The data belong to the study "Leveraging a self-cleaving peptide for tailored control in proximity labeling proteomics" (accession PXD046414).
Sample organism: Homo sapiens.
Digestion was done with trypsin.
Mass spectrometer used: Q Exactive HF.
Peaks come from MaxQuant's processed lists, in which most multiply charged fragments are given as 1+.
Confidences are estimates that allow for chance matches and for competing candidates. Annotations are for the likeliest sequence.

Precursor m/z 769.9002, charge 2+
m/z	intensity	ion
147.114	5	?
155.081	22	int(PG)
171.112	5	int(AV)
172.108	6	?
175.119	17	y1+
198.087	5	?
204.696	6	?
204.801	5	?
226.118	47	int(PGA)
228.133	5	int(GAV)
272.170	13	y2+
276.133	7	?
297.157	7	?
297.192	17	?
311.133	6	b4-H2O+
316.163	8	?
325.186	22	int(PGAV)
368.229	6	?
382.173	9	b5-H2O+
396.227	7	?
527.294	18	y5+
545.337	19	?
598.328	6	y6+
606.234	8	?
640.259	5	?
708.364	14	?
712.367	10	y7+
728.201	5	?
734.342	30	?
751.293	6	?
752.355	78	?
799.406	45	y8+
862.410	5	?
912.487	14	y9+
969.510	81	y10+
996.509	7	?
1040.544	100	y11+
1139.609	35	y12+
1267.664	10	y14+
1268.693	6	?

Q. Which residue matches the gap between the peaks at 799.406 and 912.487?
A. The gap is 113.081, which matches leucine or isoleucine (L/I), residue mass 113.084.

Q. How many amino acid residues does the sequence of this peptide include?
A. 17 residues in total.

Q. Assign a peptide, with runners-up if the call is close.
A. {"SSPGAVAGLSNAPGTPR": "99%"}

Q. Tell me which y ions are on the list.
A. y1, y2, y5, y6, y7, y8, y9, y10, y11, y12 and y14.

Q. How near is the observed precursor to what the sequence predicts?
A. Compared with the calculated m/z (769.8997), the error amounts to +0.6 ppm.